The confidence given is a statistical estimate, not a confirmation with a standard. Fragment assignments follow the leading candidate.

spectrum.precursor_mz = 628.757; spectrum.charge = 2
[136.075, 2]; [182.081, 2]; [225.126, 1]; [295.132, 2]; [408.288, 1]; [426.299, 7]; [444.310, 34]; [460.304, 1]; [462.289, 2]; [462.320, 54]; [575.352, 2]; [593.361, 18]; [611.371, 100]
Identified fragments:
182.081	y1 +Y
136.075	immonium Y
Top candidate: QEFPWEEEY
P(correct): 60%
Could also be: another sequence or form (confidence 40%)
Neutral mass: 1255.499 Da

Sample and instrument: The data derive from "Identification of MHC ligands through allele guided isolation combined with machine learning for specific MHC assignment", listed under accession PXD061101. Taxonomy: Homo sapiens. Recorded for this sample: strain: LP-1; material: cell line MHC class I immunopeptides; extract: 50% acetonitrile C18 elution. The workflow contained no protease digestion step. Instrument and fragmentation method: Q Exactive, HCD.